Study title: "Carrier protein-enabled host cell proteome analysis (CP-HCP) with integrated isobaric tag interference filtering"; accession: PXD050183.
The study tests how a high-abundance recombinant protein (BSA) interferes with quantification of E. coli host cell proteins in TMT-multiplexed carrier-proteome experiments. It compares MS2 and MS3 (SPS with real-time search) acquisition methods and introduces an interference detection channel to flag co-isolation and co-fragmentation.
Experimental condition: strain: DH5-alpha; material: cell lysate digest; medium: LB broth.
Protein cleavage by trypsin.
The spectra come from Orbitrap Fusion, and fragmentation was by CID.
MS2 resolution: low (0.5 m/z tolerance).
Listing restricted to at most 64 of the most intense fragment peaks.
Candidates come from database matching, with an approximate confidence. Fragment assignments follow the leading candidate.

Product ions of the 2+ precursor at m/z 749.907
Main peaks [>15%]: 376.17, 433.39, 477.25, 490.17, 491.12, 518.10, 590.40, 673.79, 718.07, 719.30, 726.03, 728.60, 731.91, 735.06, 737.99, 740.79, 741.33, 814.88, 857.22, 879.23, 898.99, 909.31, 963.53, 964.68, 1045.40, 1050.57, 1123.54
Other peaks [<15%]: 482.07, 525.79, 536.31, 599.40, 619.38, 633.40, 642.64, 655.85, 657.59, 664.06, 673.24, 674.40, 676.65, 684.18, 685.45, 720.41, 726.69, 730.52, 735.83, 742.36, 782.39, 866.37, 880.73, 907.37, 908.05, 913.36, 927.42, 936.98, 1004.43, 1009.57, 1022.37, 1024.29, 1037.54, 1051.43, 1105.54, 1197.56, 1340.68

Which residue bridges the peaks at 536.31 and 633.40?
Observed difference: 97.09. Matching residue: proline (P). Residue mass: 97.05.

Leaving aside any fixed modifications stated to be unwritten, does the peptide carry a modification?
Yes. Modification(s): a TMT 6/10/11-plex tag on K11.

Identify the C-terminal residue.
It is lysine (K).

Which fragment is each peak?
963.53,y6
740.79,precursor-H2O++
1050.57,y7
477.25,y2
590.40,y3
376.17,y1
719.30,y4
518.10,b5-H2O
1123.54,b10
964.68,y6 13C
909.31,b8
1022.37,b9
536.31,b5
664.06,y9++
599.40,y8++
633.40,b6
1197.56,y8
1004.43,b9-H2O
866.37,y5
1105.54,b10-H2O
1051.43,y7 13C
525.79,y7++

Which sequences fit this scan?
ATEFSPFELTK(+229.16) [0.99]

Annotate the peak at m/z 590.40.
That's y3 at m/z 590.40, in other words the last 3 residues (LTK), charge 1+.

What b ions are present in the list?
b5, b6, b8, b9 and b10.